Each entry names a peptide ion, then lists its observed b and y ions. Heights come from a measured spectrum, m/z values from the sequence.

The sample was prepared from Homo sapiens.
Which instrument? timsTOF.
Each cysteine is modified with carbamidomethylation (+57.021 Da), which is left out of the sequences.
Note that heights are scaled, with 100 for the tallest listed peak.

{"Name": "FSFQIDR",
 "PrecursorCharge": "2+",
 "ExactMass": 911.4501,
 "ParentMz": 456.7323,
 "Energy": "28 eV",
 "peakList": [[290.146, 92, "y2"], [403.230, 100, "y3"], [531.289, 23, "y4"], [678.357, 96, "y5"], [765.389, 98, "y6"]]}

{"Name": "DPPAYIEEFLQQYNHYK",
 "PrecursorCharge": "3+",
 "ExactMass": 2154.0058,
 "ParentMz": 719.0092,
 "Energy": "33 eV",
 "peakList": [[213.087, 94, "b2"], [310.140, 89, "b3"], [490.733, 79, "y7++"], [561.278, 78, "y4"], [657.324, 28, "b6"], [786.367, 53, "b7"], [806.394, 28, "y12++"], [852.400, 29, "y6"], [923.444, 100, "y14++"], [971.970, 92, "y15++"], [980.458, 68, "y7"], [1062.478, 36, "b9"], [1175.562, 53, "b10"], [1369.654, 45, "y10"]]}

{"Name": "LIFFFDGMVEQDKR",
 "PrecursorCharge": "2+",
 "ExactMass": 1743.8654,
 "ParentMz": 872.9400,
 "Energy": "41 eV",
 "peakList": [[374.244, 69, "b3"], [418.241, 100, "y3"], [675.342, 64, "y5"], [774.410, 38, "y6"], [783.408, 40, "b6"], [962.472, 54, "y8"], [1077.499, 55, "y9"], [1224.568, 39, "y10"], [1371.636, 31, "y11"]]}

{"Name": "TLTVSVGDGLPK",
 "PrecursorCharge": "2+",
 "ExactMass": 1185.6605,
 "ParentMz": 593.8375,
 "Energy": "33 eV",
 "peakList": [[215.139, 16, "b2"], [244.166, 19, "y2"], [316.187, 13, "b3"], [414.271, 22, "y4"], [415.255, 10, "b4"], [529.298, 7, "y5"], [586.320, 55, "y6"], [685.388, 23, "y7"], [772.420, 100, "y8"], [773.404, 11, "b8"], [830.425, 6, "b9"], [871.488, 24, "y9"], [972.536, 42, "y10"], [1085.620, 8, "y11"]]}

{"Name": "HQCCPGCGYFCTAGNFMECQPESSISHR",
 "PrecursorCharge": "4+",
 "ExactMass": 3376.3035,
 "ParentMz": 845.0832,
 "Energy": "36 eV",
 "peakList": [[479.160, 46, "b8++"], [560.692, 63, "b9++"], [586.186, 56, "b4"], [599.326, 42, "y5"], [634.226, 39, "b10++"], [686.358, 22, "y6"], [714.241, 67, "b11++"], [730.816, 41, "y12++"], [740.260, 20, "b6"], [764.765, 59, "b12++"], [804.351, 77, "y13++"], [815.401, 80, "y7"], [828.794, 28, "b14++"], [889.883, 66, "y15++"], [900.291, 44, "b7"], [912.453, 50, "y8"], [925.401, 53, "y16++"], [957.312, 17, "b8"], [959.350, 100, "b16++"], [975.925, 38, "y17++"], [1055.941, 78, "y18++"], [1120.376, 39, "b9"], [1129.475, 23, "y19++"], [1211.006, 33, "y20++"], [1239.517, 29, "y21++"], [1267.444, 42, "b10"], [1329.585, 35, "y11"]]}

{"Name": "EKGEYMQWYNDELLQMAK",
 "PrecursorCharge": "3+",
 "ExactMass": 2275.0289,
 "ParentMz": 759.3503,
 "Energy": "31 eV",
 "peakList": [[218.150, 43, "y2"], [444.209, 77, "b4"], [477.249, 17, "y4"], [526.729, 80, "b8++"], [531.268, 76, "y9++"], [590.333, 45, "y5"], [607.272, 61, "b5"], [608.261, 100, "b9++"], [612.800, 60, "y10++"], [665.282, 48, "b10++"], [703.417, 30, "y6"], [705.840, 69, "y11++"], [722.796, 55, "b11++"], [738.313, 55, "b6"], [769.869, 55, "y12++"], [787.317, 43, "b12++"], [832.460, 59, "y7"], [843.859, 43, "b13++"], [866.371, 19, "b7"], [947.487, 63, "y8"], [1052.451, 25, "b8"], [1061.530, 46, "y9"], [1215.514, 18, "b9"], [1224.593, 19, "y10"]]}

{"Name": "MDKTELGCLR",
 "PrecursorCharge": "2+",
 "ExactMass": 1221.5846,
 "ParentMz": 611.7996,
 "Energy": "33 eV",
 "peakList": [[288.203, 32, "y2"], [375.170, 47, "b3"], [448.234, 34, "y3"], [476.217, 28, "b4"], [505.255, 100, "y4"], [605.260, 30, "b5"], [618.339, 24, "y5"], [718.344, 28, "b6"], [747.382, 45, "y6"], [848.429, 55, "y7"], [976.524, 25, "y8"], [1091.551, 18, "y9"]]}

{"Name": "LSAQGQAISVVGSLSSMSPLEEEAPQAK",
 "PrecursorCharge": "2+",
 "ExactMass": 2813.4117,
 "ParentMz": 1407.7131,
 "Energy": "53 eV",
 "peakList": [[443.261, 100, "y4"], [514.298, 36, "y5"], [585.299, 46, "b6"], [769.420, 39, "b8"], [772.384, 46, "y7"], [856.452, 73, "b9"], [901.426, 50, "y8"], [955.521, 57, "b10"], [1054.589, 76, "b11"], [1398.759, 61, "b15"], [1503.700, 65, "y14"]]}

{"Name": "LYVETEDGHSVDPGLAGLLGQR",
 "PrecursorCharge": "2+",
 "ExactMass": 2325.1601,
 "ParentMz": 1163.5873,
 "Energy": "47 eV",
 "peakList": [[606.313, 100, "b5"], [643.389, 40, "y6"], [981.584, 99, "y10"], [1044.463, 94, "b9"], [1345.591, 46, "b12"]]}

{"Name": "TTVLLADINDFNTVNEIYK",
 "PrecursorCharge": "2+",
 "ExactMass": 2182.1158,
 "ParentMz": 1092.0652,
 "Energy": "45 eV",
 "peakList": [[302.171, 43, "b3"], [310.176, 50, "y2"], [415.255, 42, "b4"], [423.260, 32, "y3"], [528.339, 56, "b5"], [552.303, 32, "y4"], [599.376, 61, "b6"], [666.346, 90, "y5"], [714.403, 100, "b7"], [765.414, 74, "y6"], [827.487, 45, "b8"], [866.462, 63, "y7"], [941.530, 20, "b9"], [980.505, 33, "y8"], [1056.557, 17, "b10"], [1127.573, 27, "y9"], [1203.626, 25, "b11"], [1242.600, 13, "y10"], [1317.668, 12, "b12"], [1356.643, 12, "y11"], [1418.716, 12, "b13"], [1469.727, 12, "y12"], [1584.754, 11, "y13"], [1655.791, 25, "y14"]]}

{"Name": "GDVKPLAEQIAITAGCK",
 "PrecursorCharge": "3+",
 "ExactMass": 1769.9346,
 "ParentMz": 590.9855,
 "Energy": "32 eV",
 "peakList": [[272.124, 10, "b3"], [307.143, 18, "y2"], [364.165, 33, "y3"], [400.219, 11, "b4"], [405.721, 15, "b8++"], [435.202, 44, "y4"], [469.751, 33, "b9++"], [497.272, 9, "b5"], [526.293, 20, "b10++"], [536.250, 25, "y5"], [561.811, 24, "b11++"], [610.356, 18, "b6"], [618.353, 14, "b12++"], [649.334, 79, "y6"], [681.393, 28, "b7"], [720.371, 100, "y7"], [810.436, 23, "b8"], [833.455, 31, "y8"], [938.494, 59, "b9"], [961.514, 11, "y9"], [1051.578, 9, "b10"], [1122.615, 30, "b11"], [1161.593, 16, "y11"], [1235.699, 17, "b12"]]}

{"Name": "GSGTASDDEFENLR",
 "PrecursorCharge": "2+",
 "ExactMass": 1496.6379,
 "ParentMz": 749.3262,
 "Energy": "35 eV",
 "peakList": [[303.130, 67, "b4"], [374.167, 55, "b5"], [402.246, 52, "y3"], [531.289, 29, "y4"], [576.226, 26, "b7"], [678.357, 100, "y5"], [691.253, 55, "b8"], [807.400, 29, "y6"], [820.296, 40, "b9"], [922.427, 24, "y7"], [967.364, 27, "b10"], [1037.453, 54, "y8"], [1096.406, 61, "b11"], [1124.485, 53, "y9"], [1195.523, 62, "y10"], [1353.592, 29, "y12"]]}